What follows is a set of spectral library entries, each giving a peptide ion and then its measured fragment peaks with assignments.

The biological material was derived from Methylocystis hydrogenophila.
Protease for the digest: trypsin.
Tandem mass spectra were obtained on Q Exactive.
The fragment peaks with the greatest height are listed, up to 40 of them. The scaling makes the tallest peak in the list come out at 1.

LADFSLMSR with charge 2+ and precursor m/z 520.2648
157.134 1.00 [a2]
86.097 0.72 [imm L/I]
855.403 0.71 [y7]
185.129 0.40 [b2]
669.339 0.26
784.366 0.21
506.275 0.11 [y4]
72.082 0.11
120.081 0.10 [imm F]
393.192 0.10 [y3]
129.102 0.10
136.076 0.10
110.072 0.09
175.119 0.08 [y1]
299.061 0.08
310.177 0.07
84.081 0.07
211.144 0.06
147.112 0.05
350.136 0.05 [DFS internal]
167.055 0.04
227.176 0.04
199.180 0.04
173.092 0.04
159.077 0.04 [AD-CO internal]
84.045 0.03
187.071 0.03 [AD internal]
256.165 0.03
104.053 0.03 [imm M]
376.164 0.03 [y3-NH3]
101.071 0.03
599.314 0.03
130.086 0.03
416.038 0.02
262.151 0.02 [y2]
249.160 0.02
102.055 0.02
74.061 0.02
463.220 0.02 [DFSL internal]
73.066 0.02
Probability: 98%